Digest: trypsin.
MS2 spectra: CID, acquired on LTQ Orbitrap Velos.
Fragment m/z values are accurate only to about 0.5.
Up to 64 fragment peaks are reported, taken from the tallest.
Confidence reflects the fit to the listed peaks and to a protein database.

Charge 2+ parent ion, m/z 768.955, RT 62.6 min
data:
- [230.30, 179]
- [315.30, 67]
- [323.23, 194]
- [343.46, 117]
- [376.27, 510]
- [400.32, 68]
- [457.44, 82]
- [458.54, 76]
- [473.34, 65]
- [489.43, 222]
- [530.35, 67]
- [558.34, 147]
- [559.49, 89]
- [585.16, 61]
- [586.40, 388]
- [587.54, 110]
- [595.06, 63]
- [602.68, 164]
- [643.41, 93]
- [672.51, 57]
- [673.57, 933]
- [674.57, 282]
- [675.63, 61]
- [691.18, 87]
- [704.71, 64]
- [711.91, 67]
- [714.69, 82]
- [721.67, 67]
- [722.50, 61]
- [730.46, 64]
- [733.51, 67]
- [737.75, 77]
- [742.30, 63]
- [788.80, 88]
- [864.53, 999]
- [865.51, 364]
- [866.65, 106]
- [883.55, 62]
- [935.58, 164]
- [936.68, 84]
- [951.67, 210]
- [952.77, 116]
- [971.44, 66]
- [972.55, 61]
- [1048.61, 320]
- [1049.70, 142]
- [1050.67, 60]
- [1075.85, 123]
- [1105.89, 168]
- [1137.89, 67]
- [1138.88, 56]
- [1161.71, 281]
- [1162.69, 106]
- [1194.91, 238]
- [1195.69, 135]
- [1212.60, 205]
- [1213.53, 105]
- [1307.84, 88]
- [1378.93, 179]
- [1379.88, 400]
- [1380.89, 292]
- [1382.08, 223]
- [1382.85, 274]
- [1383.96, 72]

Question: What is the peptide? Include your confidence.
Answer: (+229.16)-LGGEYDALIK(+229.16)
Assignment confidence: high
Runners-up: none

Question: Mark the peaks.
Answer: {"315.30": "a1", "343.46": "b1", "376.27": "y1", "400.32": "b2", "457.44": "b3", "489.43": "y2", "558.34": "a4", "586.40": "b4", "587.54": "b4 13C", "602.68": "y3", "673.57": "y4", "674.57": "y4 13C", "864.53": "b6", "865.51": "b6 13C", "935.58": "b7", "936.68": "b7 13C", "951.67": "y6", "952.77": "y6 13C", "1048.61": "b8", "1049.70": "b8 13C", "1161.71": "b9", "1162.69": "b9 13C"}

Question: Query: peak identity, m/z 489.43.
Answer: At m/z 489.43 the ion is y2, which denotes the last 2 residues (IK), charge 1+.